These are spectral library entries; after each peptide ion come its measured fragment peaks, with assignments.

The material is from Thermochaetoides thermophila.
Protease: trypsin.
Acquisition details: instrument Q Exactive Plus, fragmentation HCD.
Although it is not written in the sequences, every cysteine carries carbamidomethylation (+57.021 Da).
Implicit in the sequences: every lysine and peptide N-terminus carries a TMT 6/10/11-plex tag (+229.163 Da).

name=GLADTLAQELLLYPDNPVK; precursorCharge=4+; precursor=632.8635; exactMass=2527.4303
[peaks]
(120.080,77),(136.075,161) immonium Y,(173.470,148),(199.180,92) int. LL-CO
(200.102,166) int. AQ,(213.086,170) int. PD,(227.175,152) int. LL,(230.169,92) tag ion
(243.133,82) int. EL,(258.108,237) int. QE,(286.701,293) y3^2,(326.696,93)
(327.129,307) int. PDN,(329.145,106) int. AQE,(335.191,77),(371.191,78) int. QEL
(376.275,755) y1,(391.733,166),(400.738,224),(436.257,291)
(449.762,351) y6^2,(475.343,305) y2,(500.285,103),(531.293,217) y7^2
(564.807,505),(572.395,999) y3,(586.338,349) b4,(669.373,308) b5-H2O
(686.440,256) y4,(687.385,958) b5,(772.472,98) a6,(800.470,706) b6
(812.433,141),(871.507,652) b7,(881.491,68) y6-NH3,(898.518,693) y6
(999.565,140) b8,(1061.580,145) y7,(1128.607,205) b9,(1241.692,84) b10
Est. probability: 0.99

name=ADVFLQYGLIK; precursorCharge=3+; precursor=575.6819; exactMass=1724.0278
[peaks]
(101.071,25) immonium Q,(120.081,115) immonium F,(136.075,311) immonium Y,(221.092,40) int. YG
(230.170,65) tag ion,(242.149,61) int. LQ,(264.134,18) int. QY-CO,(292.129,19) int. QY
(331.688,23),(334.175,24) int. YGL,(349.150,29) int. QYG,(375.272,25)
(376.275,533) y1,(388.230,70),(416.233,128) b2,(452.260,19)
(466.791,26),(487.307,18) a3,(488.355,23),(489.359,563) y2
(515.302,326) b3,(533.791,19),(602.443,170) y3,(634.375,67) a4
(658.462,27),(659.464,564) y4,(661.368,45),(662.370,999) b4
(747.460,55) a5,(774.456,20),(775.454,415) b5,(792.482,44)
(822.528,291) y5,(875.518,43) a6,(903.513,400) b6,(933.559,40) y6-NH3
(950.586,30) y6,(1066.577,19) b7,(1106.570,19) b8-NH3,(1123.597,88) b8
Est. probability: 0.99

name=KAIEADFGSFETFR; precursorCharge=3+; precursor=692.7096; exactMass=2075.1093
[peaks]
(120.080,257) immonium F,(173.466,335),(175.118,291) y1,(230.170,167) tag ion
(248.180,156),(294.216,105) b1^2,(315.738,114),(329.735,241) b2^2
(372.280,232),(376.275,104),(386.277,290) b3^2,(423.233,161) y3
(436.801,139),(450.798,452) b4^2,(486.317,114) b5^2,(543.830,921) b6^2
(617.366,150) b7^2,(645.875,229) b8^2,(666.358,104),(680.385,147) b9-H2O^2
(686.706,199) precursor-H2O^3,(689.391,354) b9^2,(714.420,180),(749.437,116)
(757.437,475),(785.459,161),(796.445,104),(827.448,221) b11^2
(835.399,148),(843.397,299) y7,(869.463,123) b12-NH3^2,(914.502,168)
(924.477,106),(951.490,126),(959.495,278),(959.996,999)
(990.465,481) y8,(1105.491,167) y9,(1176.528,219) y10,(1305.574,212) y11
Est. probability: 0.99

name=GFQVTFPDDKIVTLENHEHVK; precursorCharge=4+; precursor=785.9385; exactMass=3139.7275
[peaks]
(110.071,363) immonium H,(120.081,119) immonium F,(173.470,113),(230.170,246) tag ion
(306.704,190) y3^2,(376.275,665) y1,(439.755,190) y5^2,(475.343,541) y2
(496.776,203) y6^2,(562.318,173) b3,(612.402,927) y3,(635.715,270) y12^3
(661.386,175) b4,(674.057,282) y13^3,(741.445,339) y4,(744.750,153) y15^3
(762.435,241) b5,(774.936,109),(781.436,339) precursor-H2O^4,(781.683,786) precursor-NH3^4
(781.934,999) precursor-NH3^4 M+1,(797.436,139) b10^2,(800.770,158) b17^3,(838.110,106)
(843.784,375) b18^3,(853.978,209) b11^2,(880.138,95),(889.459,191)
(903.512,261) b12^2,(909.503,238) b6,(954.037,154) b13^2,(990.202,138)
(995.877,284),(996.210,604),(1010.579,172) b14^2,(1075.099,379) b15^2
(1116.622,166) y15^2,(1121.583,244) b8,(1132.120,556) b16^2,(1236.607,130) b9
Est. probability: 0.99

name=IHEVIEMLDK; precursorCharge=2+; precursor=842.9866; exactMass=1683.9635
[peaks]
(110.071,114) immonium H,(120.080,70),(149.542,65),(149.555,221)
(149.563,84),(149.569,96),(173.467,105),(176.159,89)
(230.170,999) tag ion,(248.180,216),(267.108,104) int. HE,(315.258,390) a1
(343.253,572) b1,(366.176,73) int. HEV,(376.275,896) y1,(452.317,83) a2
(480.312,278) b2,(491.301,189) y2,(581.359,74) a3,(604.385,175) y3
(609.355,543) b3,(671.862,96) y9^2,(672.367,103) y9^2 M+1,(708.423,415) b4
(735.426,287) y4,(810.473,74),(810.975,375),(821.508,240) b5
(833.982,92) precursor-H2O^2,(864.468,340) y5,(950.550,290) b6,(977.552,439) y6
(1076.621,349) y7,(1081.590,157) b7,(1194.674,100) b8,(1205.664,228) y8
(1309.700,296) b9,(1342.720,351) y9,(1526.844,91),(1527.839,328)
Est. probability: 0.99